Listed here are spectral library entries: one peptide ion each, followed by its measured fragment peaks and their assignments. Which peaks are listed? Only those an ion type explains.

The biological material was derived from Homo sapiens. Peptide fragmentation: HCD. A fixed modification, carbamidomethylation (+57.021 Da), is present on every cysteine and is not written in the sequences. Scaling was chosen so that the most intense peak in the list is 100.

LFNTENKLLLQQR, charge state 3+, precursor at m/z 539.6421
101.071 11 Imm-Q
102.055 22 Imm-E
120.080 100 Imm-F
175.118 19 y1
216.097 12 int NT
233.164 61 a2
261.159 12 b2
431.236 20 y3
544.316 34 y4
621.852 9 y10^2
657.402 38 y5
670.371 19 y11-NH3^2
678.882 24 y11^2
743.897 8 y12-NH3^2
752.414 12 y12^2
770.485 29 y6
898.570 10 y7
1012.629 11 y8
Chance of being right: 99%

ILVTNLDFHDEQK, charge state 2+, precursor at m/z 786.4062
129.102 11 y1-H2O
147.112 12 y1
199.180 67 a2
201.123 9 int VT
227.175 100 b2
258.143 8 y2-NH3
315.164 6 int VTN
326.242 11 b3
386.202 6 y3-H2O
519.241 14 y4
573.261 8 y9^2
615.271 6 y10-NH3^2
623.786 20 y10^2
656.294 17 y5
664.813 6 y11-NH3^2
673.320 21 y11^2
729.864 6 y12^2
730.360 7 y12^2 isotope
803.367 26 y6
918.391 27 y7
1031.478 16 y8
1145.523 22 y9
1229.550 9 y10-NH3
1246.564 41 y10
1345.636 26 y11
Chance of being right: 99%